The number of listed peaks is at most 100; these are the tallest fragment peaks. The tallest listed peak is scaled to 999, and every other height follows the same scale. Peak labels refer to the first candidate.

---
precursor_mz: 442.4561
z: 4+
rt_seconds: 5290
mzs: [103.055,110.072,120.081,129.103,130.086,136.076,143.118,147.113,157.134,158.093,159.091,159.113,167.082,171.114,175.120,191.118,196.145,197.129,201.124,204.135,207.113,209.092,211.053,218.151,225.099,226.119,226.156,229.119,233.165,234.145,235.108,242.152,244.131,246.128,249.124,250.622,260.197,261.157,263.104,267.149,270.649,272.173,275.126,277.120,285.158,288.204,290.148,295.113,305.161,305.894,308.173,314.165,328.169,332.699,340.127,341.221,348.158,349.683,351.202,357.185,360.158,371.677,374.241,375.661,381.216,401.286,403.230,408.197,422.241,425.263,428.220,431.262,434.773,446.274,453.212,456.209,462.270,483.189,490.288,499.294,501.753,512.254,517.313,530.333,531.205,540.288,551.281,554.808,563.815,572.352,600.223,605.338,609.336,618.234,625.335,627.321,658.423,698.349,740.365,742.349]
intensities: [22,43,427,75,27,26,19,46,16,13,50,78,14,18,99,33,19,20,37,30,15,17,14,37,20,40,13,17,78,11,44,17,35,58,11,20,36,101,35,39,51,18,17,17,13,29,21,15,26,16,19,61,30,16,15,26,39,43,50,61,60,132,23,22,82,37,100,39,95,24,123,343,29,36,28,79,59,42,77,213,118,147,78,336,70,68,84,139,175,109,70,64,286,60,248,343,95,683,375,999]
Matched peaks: {"immonium H": 110.072, "immonium F": 120.081, "y1-NH3": 158.093, "y1": 175.120, "b2-H2O": 226.119, "b2": 244.131, "y4++": 270.649, "y2": 290.148, "y5-H2O++": 305.161, "y5++": 314.165, "int DSH": 340.127, "y6++": 371.677, "y3": 403.230, "y7++": 428.220, "int IDSH": 453.212, "y8++": 501.753, "b5": 531.205, "y4": 540.288, "b6-H2O": 600.223, "b6": 618.234, "y5": 627.321, "y6": 742.349}
Possible peptides:
#1 DKDGDSFFIDSHIDR: 99%
PTMs: none | Chemical formula: C76H111N21O28 | Precursor error: +2.6 ppm | Share of listed intensity explained: 34% | Bond coverage: 11 of 14 | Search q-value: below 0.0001 | Protein match: Signal peptidase complex subunit 2 (BN1205_026355, A0A0F7UXE8) | Taxon: Toxoplasma gondii | Order taken from the database: D1-K2, D3-D5

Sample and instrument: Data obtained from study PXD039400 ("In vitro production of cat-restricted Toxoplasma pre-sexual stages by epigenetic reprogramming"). Species in the dataset: Homo sapiens and Toxoplasma gondii RH. Experimental condition: strain: RH AP2XII-1 mAID / AP2XI-2 mAID; material: infected human foreskin fibroblast cells; genotype: AP2XII-1 and AP2XI-2 conditional double knockdown (auxin-inducible degron); treatment: indole-3-acetic acid (AP2 depletion); time: 48 h; medium: DMEM with 10% fetal bovine serum. Protease used: trypsin. The data come from Q Exactive HF.